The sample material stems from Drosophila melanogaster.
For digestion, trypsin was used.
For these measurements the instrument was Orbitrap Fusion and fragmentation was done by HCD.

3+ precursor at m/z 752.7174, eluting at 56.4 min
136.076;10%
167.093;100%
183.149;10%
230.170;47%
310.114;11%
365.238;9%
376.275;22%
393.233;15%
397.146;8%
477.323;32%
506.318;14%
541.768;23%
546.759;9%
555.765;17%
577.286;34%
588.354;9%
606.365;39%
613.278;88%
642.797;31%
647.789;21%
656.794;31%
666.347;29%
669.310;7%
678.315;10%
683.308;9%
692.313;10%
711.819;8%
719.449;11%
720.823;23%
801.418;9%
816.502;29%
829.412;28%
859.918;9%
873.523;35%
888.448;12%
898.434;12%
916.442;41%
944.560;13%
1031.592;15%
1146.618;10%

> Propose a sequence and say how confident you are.
(+229.16)-YLC(+57.02)YSH(+57.02)DSAGPIETK(+229.16) (90%)

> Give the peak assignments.
613.278 b7++, 230.170 cleaved tag, 916.442 b5, 606.365 y3, 873.523 y6, 477.323 y2, 656.794 b8++, 666.347 b3, 816.502 y5, 829.412 b4, 720.823 b10++, 376.275 y1, 647.789 b8-H2O++, 555.765 b6++, 393.233 b1, 1031.592 y8, 506.318 b2, 944.560 y7, 898.434 b5-H2O, 888.448 a5, 719.449 y4, 310.114 H(+57.02)D internal, 136.076 immonium Y, 692.313 b9++, 1146.618 y9, 588.354 y3-H2O, 801.418 a4, 546.759 b6-H2O++, 365.238 a1, 683.308 b9-H2O++, 397.146 SH(+57.02)D internal, 711.819 b10-H2O++

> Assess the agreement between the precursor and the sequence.
We calculate m/z 752.7172, so the error is +0.2 ppm.

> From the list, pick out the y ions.
y1, y2, y3, y4, y5, y6, y7, y8 and y9.

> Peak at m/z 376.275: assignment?
The ion at m/z 376.275 is y1, corresponding to the last residue (K), charge 1+.